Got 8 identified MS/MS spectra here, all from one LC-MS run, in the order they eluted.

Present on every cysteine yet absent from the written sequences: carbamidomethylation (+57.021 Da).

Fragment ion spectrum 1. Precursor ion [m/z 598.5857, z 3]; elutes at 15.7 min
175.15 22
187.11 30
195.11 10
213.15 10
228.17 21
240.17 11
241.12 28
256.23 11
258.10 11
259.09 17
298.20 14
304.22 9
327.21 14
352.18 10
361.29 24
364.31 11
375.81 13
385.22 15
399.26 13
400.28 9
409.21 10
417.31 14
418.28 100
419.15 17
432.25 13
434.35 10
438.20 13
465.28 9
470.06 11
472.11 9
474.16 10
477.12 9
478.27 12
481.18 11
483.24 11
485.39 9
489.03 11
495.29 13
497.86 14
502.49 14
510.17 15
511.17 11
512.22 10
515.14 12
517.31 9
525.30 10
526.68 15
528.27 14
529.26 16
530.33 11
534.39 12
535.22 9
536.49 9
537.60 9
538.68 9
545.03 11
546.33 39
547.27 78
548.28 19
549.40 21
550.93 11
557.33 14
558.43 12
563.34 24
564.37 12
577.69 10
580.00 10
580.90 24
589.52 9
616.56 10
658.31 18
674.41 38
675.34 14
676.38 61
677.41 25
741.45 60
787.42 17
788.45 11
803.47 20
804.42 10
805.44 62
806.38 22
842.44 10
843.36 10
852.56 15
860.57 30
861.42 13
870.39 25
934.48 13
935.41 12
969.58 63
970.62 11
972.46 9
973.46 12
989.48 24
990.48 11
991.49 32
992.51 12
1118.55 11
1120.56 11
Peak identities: y1 175.15, b3-17 256.23, y2 304.22, y3 361.29, b5-18 399.26, b5 417.31, y4 418.28, y4 isotope 419.15, b10(2+) 495.29, b6 546.33, y5 547.27, y5 isotope 548.28, b7 674.41, b7 isotope 675.34, y6 676.38, y6 isotope 677.41, y7-18 787.42, y7-18 isotope 788.45, b8 803.47, b8 isotope 804.42, y7 805.44, y7 isotope 806.38, y8 934.48, b10 989.48, b10 isotope 990.48, y9 991.49, y9 isotope 992.51, b11 1118.55, y10 1120.56
Putative IDs:
#1 KGSGSEQEGEEEEGGER | 99%

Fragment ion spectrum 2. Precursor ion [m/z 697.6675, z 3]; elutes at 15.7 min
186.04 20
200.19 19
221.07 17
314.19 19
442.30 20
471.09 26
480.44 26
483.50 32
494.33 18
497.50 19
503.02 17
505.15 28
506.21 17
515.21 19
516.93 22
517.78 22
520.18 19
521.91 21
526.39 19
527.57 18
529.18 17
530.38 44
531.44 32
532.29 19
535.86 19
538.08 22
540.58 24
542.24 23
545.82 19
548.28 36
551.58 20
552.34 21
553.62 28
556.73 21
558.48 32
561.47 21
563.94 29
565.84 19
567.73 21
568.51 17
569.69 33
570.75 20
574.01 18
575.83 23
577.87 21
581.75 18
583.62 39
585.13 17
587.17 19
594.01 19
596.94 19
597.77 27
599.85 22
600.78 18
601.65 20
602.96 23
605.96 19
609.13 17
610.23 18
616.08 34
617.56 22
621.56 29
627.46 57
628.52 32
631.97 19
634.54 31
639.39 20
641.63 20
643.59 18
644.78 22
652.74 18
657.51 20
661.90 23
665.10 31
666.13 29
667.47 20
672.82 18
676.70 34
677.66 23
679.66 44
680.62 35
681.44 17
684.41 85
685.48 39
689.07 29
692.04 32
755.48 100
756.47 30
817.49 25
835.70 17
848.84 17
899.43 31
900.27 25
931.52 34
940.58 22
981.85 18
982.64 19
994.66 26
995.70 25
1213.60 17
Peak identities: b4-17 or y10(2+) 442.30, y11(2+) 471.09, b9(2+) 483.50, y6 530.38, y13(2+) 563.94, y7 627.46, y8 684.41, y8 isotope 685.48, prec-18(3+) 692.04, y9 755.48, y9 isotope 756.47, y20(2+) 931.52, y11 940.58, y14 1213.60
Putative IDs:
#1 KTTQSGQM(ox)SGEGKAGPPGGGSR | 99%

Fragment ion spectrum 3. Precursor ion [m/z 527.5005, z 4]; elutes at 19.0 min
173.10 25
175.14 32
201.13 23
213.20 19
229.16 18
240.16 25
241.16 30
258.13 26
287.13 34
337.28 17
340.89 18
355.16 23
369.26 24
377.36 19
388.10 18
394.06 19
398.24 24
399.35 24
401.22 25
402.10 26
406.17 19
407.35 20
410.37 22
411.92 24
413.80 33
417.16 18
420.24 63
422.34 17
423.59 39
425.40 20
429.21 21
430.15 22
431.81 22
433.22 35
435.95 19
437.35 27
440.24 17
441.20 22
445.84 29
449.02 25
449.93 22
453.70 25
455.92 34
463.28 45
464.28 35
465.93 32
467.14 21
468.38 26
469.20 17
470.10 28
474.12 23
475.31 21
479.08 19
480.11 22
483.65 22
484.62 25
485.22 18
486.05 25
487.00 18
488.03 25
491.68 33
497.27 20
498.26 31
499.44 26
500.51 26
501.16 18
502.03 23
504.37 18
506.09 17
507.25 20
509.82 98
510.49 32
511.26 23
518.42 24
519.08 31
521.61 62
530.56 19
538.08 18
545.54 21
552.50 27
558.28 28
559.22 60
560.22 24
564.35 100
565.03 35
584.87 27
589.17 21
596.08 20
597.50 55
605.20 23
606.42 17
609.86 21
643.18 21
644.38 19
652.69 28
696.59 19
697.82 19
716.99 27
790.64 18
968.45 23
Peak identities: b2 173.10, y1 175.14, b3 287.13, y3 401.22, y5 559.22, y5 isotope 560.22, y12(2+) 597.50, y15(2+) 790.64, y10 968.45
Putative IDs:
#1 GDNLQEEQPKGSAGHGTPER | 99%

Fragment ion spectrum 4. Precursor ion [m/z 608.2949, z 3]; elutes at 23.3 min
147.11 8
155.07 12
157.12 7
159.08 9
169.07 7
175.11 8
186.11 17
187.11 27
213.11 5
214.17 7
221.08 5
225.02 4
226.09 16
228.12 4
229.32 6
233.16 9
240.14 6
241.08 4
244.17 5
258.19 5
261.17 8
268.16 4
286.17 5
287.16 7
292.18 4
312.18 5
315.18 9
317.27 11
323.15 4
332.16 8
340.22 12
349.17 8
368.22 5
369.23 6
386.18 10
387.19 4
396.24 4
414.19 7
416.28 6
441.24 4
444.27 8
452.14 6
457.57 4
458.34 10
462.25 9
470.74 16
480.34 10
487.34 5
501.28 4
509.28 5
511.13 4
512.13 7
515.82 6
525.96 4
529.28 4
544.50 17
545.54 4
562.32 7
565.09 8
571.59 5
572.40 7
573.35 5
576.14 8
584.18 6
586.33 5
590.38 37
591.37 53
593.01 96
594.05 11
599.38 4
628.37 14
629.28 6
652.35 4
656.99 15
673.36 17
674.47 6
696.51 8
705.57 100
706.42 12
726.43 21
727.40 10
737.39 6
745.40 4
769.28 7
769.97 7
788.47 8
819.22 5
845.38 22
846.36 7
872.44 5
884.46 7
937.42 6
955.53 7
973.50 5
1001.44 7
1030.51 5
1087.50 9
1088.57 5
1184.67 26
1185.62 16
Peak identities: y1-18 157.12, a2 159.08, b2-18 169.07, y1 175.11, b2 187.11, a3 258.19, b3-18 268.16, y2-17 287.16, a4 315.18, b5-18 396.24, b5 414.19, y4-17 441.24, y4 458.34, y16(3+) 470.74, y10(2+) 487.34, y11(2+) 515.82, y5 529.28, y12(2+) 544.50, y6 586.33, y13(2+) 593.01, y14(2+) 628.37, y15(2+) 656.99, y7 673.36, y7 isotope 674.47, y16(2+) 705.57, y8 788.47, y9 845.38, y9 isotope 846.36, y10 973.50, y11 1030.51, y12 1087.50, y12 isotope 1088.57, y13 1184.67, y13 isotope 1185.62
Putative IDs:
#1 GEVGAPGAPGGKGDSGAPGER | 99%

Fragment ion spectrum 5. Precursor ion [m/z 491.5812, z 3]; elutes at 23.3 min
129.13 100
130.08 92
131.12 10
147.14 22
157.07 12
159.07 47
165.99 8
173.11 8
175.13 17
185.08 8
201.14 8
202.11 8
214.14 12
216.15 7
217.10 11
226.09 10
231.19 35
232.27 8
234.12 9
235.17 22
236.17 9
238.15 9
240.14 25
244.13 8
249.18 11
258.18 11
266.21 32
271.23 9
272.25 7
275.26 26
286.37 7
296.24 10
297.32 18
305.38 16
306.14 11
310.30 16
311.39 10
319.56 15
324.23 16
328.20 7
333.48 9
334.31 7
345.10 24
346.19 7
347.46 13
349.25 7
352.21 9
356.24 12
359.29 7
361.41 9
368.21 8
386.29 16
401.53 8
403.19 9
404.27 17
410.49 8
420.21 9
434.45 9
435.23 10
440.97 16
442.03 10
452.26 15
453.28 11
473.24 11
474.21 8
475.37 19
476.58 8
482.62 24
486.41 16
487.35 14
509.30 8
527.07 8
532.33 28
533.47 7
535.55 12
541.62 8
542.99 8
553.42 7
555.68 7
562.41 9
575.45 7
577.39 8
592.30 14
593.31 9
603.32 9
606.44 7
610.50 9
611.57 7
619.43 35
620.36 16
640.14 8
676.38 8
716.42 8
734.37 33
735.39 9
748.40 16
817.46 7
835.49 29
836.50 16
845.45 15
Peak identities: y1-18 129.13, y1 147.14, imm. W 159.07, y4(2+) or a2 238.15, b2-17 249.18, y2-17 258.18, b2 266.21, y2 275.26, y6(2+) 310.30, y3-18 386.29, y3 404.27, b3-17 435.23, b3 452.26, y4 475.37, y5 532.33, y5 isotope 533.47, b9(2+) 535.55, y6 619.43, y7 734.37, y7 isotope 735.39, y8-18 817.46, y8 835.49, y8 isotope 836.50
Putative IDs:
#1 KHWWTDSGAEKK | 99%

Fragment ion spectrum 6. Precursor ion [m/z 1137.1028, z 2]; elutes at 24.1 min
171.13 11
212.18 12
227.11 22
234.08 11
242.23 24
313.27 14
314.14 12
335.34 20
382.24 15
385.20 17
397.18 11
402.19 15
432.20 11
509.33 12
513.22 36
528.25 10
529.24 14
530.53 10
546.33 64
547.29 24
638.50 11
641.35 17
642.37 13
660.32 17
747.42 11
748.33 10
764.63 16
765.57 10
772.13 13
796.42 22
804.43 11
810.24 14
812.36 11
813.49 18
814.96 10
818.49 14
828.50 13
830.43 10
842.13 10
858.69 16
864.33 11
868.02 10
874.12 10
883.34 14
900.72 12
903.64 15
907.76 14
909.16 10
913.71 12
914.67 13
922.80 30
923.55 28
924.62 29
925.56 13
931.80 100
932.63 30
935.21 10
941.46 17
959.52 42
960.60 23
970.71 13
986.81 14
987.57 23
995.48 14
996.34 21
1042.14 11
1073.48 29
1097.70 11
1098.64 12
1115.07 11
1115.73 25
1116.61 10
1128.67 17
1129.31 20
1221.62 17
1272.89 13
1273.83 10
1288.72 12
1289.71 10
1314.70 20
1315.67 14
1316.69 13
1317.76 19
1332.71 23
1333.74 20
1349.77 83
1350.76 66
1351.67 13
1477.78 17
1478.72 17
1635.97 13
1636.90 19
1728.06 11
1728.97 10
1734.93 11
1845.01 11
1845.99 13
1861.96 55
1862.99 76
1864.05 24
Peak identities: b2 171.13, y2 234.08, y3 335.34, b5 509.33, y5 546.33, y5 isotope 547.29, b6 638.50, y6 660.32, b8 796.42, y15(2+) 818.49, y17-18(2+) 922.80, b9 924.62, b9 isotope 925.56, y17(2+) 931.80, y9 959.52, y9 isotope 960.60, y10-17 1098.64, y10 1115.73, y10 isotope 1116.61, b12 1314.70, b12 isotope 1315.67, y12-17 1332.71, y12-17 isotope 1333.74, y12 1349.77, y12 isotope 1350.76, y13 1477.78, y13 isotope 1478.72, y15 1635.97, b16 1728.06, b16 isotope 1728.97, y17 1861.96, y17 isotope 1862.99
Putative IDs:
#1 LGIKPESAQPHRPTTNPNTSK | 99%

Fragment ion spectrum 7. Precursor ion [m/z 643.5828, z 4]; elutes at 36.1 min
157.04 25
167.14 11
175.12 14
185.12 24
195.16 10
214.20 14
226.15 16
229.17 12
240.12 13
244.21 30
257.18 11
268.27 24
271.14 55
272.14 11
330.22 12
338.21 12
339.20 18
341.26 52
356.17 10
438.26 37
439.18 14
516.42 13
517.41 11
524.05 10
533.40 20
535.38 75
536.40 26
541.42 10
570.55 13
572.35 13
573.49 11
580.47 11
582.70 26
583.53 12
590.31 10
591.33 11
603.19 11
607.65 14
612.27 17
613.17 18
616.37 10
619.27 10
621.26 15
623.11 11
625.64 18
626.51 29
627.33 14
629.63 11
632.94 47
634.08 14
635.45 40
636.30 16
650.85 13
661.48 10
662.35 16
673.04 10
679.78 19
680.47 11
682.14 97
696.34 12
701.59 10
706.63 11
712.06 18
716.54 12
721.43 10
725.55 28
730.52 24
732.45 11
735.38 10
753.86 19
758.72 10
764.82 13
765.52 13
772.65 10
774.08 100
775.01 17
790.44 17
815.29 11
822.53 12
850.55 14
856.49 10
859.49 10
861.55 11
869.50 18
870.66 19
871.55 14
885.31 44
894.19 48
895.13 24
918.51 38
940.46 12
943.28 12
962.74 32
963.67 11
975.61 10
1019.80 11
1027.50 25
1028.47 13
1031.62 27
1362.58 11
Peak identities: b2-18 167.14, b2 185.12, y2-18 226.15, y2 244.21, b3-18 330.22, y3 341.26, y4 438.26, y4 isotope 439.18, b5 533.40, y5 535.38, y5 isotope 536.40, b6-18 572.35, b6 590.31, y12(2+) 635.45, b16(2+) 850.55, b17(2+) 894.19, y17(2+) 943.28, b18(2+) 962.74, b10-18 1027.50, b10-18 isotope 1028.47
Putative IDs:
#1 SPYGKGPPFNQERGPSSHLPPPPK | 99%

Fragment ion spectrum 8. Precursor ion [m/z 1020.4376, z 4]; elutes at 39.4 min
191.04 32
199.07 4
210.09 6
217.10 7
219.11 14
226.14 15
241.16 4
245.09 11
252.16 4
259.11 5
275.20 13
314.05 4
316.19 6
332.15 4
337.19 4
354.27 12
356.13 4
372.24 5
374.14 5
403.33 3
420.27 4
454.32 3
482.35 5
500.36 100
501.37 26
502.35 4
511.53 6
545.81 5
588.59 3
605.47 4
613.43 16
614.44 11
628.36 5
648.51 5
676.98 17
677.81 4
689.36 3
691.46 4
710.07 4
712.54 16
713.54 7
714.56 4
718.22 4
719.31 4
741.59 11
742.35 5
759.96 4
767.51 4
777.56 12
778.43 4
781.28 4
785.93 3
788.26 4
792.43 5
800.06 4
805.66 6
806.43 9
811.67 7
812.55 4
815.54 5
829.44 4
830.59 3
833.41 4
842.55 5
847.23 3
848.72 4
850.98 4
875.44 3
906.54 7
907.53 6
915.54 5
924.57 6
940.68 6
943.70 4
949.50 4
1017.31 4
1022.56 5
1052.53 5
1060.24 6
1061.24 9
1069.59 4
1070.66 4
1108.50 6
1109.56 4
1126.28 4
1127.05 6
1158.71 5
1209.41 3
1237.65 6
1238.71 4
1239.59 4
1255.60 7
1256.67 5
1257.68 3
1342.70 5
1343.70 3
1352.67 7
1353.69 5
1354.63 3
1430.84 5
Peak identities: a2 191.04, b2 219.11, y2 275.20, b3 316.19, y3 403.33, y4 500.36, y4 isotope 501.37, y5 613.43, y6 712.54, y6 isotope 713.54, b7 767.51, y7 811.67, y7 isotope 812.55, y8 940.68, y9 1069.59, b11 1239.59, y12 1342.70, y12 isotope 1343.70
Putative IDs:
#1 M(ox)APPPKEVEEDSEDEEMSEDEDDSSGEEEVVIPQKK | 98%

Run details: organism=Mus musculus. The study asks how the C-terminal domain of the transcriptional coactivator PGC-1α binds RNA and assembles protein complexes in muscle cells. Recombinant His-tagged PGC-1α CTD was used to pull down interacting proteins from C2C12 myotube nuclear extracts, with or without RNase treatment, against no-bait controls; TMT proteomics was also performed. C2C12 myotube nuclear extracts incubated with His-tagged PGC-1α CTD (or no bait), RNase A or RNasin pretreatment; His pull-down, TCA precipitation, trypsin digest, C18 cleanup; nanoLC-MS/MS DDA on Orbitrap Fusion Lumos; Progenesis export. Proteins were subjected to digestion with trypsin. Expect fragment mass errors of up to 0.5 m/z.